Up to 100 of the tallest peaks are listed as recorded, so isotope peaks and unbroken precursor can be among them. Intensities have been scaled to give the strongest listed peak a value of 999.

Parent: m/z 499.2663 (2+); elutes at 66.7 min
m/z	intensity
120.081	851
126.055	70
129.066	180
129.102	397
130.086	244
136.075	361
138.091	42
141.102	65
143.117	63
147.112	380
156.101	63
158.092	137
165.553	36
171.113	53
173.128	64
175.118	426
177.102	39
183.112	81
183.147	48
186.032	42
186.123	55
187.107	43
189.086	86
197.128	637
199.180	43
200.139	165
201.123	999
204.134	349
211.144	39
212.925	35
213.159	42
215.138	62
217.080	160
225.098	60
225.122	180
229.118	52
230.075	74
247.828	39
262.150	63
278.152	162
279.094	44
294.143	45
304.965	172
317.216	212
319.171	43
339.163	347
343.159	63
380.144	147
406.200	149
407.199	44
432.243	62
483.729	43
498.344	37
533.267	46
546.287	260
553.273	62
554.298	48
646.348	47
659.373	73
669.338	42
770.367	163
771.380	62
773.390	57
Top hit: [Gln->pyro-Glu]-QINLNDLGK
Probability correct: 99%
Calculated mass: 996.5240 Da
Precursor error: -6.0 ppm
Matched intensity: 36%
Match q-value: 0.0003
From protein: Prolyl-tRNA synthetase associated domain-containing protein 1 (Prorsd1, Q9D820)
Order not fixed by the main ion series: Q1-I2
Peaks accounted for: 129.102 y1-H2O, 130.086 y1-NH3, 147.112 y1, 186.123 y2-H2O, 187.107 y2-NH3, 197.128 a2, 204.134 y2, 225.122 b2, 317.216 y3, 339.163 b3, 343.159 internal LND, 432.243 y4, 546.287 y5, 659.373 y6

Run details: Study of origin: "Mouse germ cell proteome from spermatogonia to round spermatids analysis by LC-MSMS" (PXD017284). The sample under study is from Mus musculus. Sample conditions: material: male germ cells; fraction: fraction 2. Proteins were proteolysed with trypsin. MS/MS on Q Exactive HF, fragmentation by HCD.